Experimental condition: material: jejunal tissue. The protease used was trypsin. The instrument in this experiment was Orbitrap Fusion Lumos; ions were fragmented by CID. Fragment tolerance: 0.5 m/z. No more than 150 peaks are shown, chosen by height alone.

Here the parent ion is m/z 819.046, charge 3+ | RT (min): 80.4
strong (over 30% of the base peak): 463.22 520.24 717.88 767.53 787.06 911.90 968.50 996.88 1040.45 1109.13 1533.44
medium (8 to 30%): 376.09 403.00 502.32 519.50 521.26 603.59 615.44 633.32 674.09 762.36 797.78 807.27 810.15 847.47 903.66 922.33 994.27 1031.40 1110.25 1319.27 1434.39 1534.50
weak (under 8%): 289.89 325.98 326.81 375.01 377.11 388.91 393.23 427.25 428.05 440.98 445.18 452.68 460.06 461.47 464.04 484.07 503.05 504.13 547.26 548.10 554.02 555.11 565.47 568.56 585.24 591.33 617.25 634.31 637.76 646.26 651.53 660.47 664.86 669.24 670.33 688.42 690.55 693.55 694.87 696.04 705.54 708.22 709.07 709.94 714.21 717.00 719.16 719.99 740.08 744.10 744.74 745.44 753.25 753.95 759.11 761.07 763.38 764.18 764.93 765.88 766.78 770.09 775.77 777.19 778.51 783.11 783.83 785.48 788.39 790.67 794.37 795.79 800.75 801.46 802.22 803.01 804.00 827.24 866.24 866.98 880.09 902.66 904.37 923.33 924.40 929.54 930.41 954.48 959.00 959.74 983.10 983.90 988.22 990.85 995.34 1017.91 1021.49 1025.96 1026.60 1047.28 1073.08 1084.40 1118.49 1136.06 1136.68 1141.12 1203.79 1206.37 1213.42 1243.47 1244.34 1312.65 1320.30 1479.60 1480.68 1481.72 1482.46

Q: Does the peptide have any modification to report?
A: Modified: yes (a TMT 6/10/11-plex tag on the N-terminus, carbamidomethylation on C3, carbamidomethylation on C4, carbamidomethylation on C13 and a TMT 6/10/11-plex tag on K18).

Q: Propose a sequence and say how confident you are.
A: [TMT6plex]-TGC[Carbamidomethyl]C[Carbamidomethyl]GDNDPIDVC[Carbamidomethyl]EIGSK[TMT6plex]
How sure: 99%

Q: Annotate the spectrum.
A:
376.09	y1
377.11	y1 iso1
463.22	y2
464.04	y2 iso1
520.24	y3
521.26	y3 iso1
548.10	b3
603.59	b9^2
633.32	y4
634.31	y4 iso1
674.09	y10^2
708.22	b4
717.88	b11^2
762.36	y5
763.38	y5 iso1
767.53	b12^2
847.47	b13^2
911.90	b14^2
922.33	y6
923.33	y6 iso1
968.50	b15^2
994.27	b7
995.34	b7 iso1
996.88	b16^2
1021.49	y7
1031.40	b17-H2O^2
1040.45	b17^2
1109.13	b8
1110.25	b8 iso1
1206.37	b9
1319.27	b10
1320.30	b10 iso1
1434.39	b11
1533.44	b12
1534.50	b12 iso1

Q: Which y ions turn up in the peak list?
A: y1, y2, y3, y4, y5, y6, y7 and y10.

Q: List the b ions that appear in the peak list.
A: b3, b4, b7, b8, b9, b10, b11, b12, b13, b14, b15, b16 and b17.